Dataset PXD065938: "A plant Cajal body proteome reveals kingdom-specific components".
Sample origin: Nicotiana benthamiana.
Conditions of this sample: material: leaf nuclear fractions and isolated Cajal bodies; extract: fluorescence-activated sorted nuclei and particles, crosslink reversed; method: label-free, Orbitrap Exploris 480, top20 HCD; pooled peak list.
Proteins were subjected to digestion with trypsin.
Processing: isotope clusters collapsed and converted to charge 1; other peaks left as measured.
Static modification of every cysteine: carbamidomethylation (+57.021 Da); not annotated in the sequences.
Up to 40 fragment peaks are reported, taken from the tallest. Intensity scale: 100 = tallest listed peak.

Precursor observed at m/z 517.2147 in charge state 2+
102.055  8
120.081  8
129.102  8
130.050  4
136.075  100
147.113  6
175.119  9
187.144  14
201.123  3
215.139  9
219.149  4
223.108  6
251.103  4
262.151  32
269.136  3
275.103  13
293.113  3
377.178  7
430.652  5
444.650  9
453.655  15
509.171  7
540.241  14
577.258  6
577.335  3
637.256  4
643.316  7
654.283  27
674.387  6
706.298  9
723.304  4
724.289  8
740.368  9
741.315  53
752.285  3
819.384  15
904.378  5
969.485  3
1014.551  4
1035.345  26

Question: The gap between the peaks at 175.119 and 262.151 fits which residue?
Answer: The residue mass of serine (S) is 87.032, which matches the gap of 87.032.

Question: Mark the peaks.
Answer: a1 at 102.055, b1 at 130.050, Imm-Y at 136.075, y1 at 175.119, int. YS-28 at 223.108, int. YS at 251.103, y2 at 262.151, b2-18 at 275.103, b2 at 293.113, y3 at 377.178, y4 at 540.241, y5-17 at 637.256, y5 at 654.283, y6-18 at 723.304, y6-17 at 724.289, y6 at 741.315, y7 at 904.378

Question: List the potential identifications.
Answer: [Acetyl]-SYSNYDSR
ID confidence: 0.99

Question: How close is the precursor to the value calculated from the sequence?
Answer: Compared with the calculated m/z (517.2147), the error amounts to 0.0 ppm.

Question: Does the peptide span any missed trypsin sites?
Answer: No.

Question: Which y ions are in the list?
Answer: y1, y2, y3, y4, y5, y6 and y7.